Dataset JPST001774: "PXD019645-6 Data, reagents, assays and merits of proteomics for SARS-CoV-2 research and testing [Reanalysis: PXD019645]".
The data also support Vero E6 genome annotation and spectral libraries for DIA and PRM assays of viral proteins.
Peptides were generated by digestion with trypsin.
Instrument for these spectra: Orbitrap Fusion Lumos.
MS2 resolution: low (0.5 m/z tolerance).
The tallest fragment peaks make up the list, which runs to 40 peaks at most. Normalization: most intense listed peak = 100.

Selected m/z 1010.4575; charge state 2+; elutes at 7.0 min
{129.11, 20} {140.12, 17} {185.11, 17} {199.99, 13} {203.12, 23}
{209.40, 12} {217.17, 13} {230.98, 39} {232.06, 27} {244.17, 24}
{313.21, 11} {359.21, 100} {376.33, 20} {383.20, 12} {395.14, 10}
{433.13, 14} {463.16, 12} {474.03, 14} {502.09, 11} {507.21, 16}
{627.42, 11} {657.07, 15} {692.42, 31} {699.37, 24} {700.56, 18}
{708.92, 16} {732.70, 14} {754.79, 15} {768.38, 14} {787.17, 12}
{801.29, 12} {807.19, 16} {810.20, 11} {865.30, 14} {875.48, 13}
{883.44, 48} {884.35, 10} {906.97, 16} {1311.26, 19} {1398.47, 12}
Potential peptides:
* TEMDKSPFNSPSPQDSPR, 0.90
Molecular formula: C84H130N24O32S
Matched intensity: 39%
Cleavages seen: 6 of 17
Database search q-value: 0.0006
Measured neutral mass: 2018.900 Da
Order not shown by the fragments: T1-E2, M3-S6, P7-S10, P11-S12, P13-Q14, S16-R18
Explained peaks: 359.21 is y3, 474.03 is y4, 699.37 is y6, 883.44 is y8, 230.98 is b2, 692.42 is b6, 768.38 is y7-18, 203.12 is a2, 884.35 is y8 13C